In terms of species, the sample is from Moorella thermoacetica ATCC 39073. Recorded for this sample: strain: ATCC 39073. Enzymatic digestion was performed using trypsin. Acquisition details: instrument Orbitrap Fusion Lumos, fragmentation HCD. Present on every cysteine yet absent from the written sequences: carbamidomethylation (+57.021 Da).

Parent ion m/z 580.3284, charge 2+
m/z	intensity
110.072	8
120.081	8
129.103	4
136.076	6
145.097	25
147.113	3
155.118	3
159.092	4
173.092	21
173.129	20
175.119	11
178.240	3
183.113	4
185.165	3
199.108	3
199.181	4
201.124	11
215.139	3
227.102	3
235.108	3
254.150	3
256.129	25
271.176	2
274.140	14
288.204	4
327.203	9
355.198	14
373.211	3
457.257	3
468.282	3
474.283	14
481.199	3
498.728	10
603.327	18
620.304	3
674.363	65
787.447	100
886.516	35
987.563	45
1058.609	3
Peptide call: TATVLAEWLR
Estimated probability: 99%
Formula: C53H86N14O15 | Bonds covered: 9 of 9 | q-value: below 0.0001 | Order not fixed by the main ion series: none
Annotation:
ion	m/z
a2	145.097
immonium W	159.092
b2	173.092
internal TV-CO	173.129
y1	175.119
internal TV-H2O	183.113
internal TV	201.124
b3-H2O	256.129
y2-NH3	271.176
b3	274.140
y2	288.204
b4-H2O	355.198
b4	373.211
y3-NH3	457.257
b5-H2O	468.282
y3	474.283
y4	603.327
y5	674.363
y6	787.447
y7	886.516
y8	987.563
y9	1058.609